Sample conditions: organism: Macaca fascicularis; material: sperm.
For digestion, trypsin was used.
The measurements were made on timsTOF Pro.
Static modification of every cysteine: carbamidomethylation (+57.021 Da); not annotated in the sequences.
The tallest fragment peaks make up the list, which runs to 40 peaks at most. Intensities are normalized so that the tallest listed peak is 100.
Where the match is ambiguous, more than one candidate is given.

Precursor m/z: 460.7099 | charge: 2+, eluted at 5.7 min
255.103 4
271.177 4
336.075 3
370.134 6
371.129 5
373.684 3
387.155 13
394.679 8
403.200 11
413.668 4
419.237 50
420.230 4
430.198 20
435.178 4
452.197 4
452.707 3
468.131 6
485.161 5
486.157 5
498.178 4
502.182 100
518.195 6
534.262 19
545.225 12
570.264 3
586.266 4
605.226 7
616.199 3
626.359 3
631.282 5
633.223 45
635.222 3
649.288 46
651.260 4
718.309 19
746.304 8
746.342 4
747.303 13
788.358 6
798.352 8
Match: DRDDMIR (99%)
Modifications: none
Precursor mass error: -14.0 ppm
Intensity explained: 76%
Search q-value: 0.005
Annotation: b4 = 502.182, y3 = 419.237, y5 = 649.288, b5 = 633.223, y4 = 534.262, a6 = 718.309, b3 = 387.155, y6++ = 403.200, b6 = 746.304, y6-NH3++ = 394.679, a5 = 605.226, internal RDDM = 518.195, y6-NH3 = 788.358, b3-NH3 = 370.134, b4-NH3 = 485.161, y5-H2O = 631.282, prec-NH3++ = 452.197, b2-NH3 = 255.103, y2-NH3 = 271.177, b5-NH3 = 616.199